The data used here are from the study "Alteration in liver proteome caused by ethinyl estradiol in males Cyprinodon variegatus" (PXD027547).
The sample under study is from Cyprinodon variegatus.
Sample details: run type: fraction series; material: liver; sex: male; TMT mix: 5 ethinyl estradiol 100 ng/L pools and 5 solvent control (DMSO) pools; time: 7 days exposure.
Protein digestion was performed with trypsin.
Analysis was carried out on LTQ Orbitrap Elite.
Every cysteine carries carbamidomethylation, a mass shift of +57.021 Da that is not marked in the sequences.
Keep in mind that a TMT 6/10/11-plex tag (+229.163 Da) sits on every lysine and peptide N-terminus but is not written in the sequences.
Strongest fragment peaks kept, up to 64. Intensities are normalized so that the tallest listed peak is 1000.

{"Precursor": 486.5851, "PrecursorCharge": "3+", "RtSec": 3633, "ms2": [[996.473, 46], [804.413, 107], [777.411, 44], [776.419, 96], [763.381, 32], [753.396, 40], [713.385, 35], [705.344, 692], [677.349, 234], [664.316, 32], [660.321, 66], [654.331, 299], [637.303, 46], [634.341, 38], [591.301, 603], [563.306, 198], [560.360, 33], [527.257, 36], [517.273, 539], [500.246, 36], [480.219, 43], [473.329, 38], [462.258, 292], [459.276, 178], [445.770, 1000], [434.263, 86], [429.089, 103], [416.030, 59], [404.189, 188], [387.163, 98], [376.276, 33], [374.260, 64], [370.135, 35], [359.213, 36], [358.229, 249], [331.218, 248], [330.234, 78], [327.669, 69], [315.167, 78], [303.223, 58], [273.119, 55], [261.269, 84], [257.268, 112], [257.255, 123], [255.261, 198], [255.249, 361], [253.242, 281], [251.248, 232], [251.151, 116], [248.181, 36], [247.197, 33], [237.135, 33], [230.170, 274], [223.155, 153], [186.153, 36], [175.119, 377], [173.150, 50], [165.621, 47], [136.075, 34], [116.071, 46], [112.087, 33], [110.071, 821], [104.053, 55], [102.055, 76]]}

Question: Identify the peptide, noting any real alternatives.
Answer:
* TMENVHLNDR - 0.99

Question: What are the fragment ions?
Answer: 102.06 [Imm-E], 104.05 [Imm-M], 110.07 [Imm-H], 112.09 [Imm-R-NH3], 175.12 [y1], 223.16 [internal HL-CO], 230.17 [whole tag], 237.14 [internal VH], 251.15 [internal HL], 273.12 [y2-NH3], 303.22 [a1], 327.67 [y5^2+], 331.22 [b1], 387.16 [y3-NH3], 404.19 [y3], 434.26 [a2], 462.26 [b2], 480.22 [internal ENVH], 500.25 [y4-NH3], 517.27 [y4], 563.31 [a3], 591.30 [b3], 637.30 [y5-NH3], 654.33 [y5], 677.35 [a4], 705.34 [b4], 753.40 [y6], 776.42 [a5], 804.41 [b5]

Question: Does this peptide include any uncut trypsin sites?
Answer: Missed sites: 0.

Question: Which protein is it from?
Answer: Chloride intracellular channel protein (A0A3Q2FUC2), residues 164 to 173.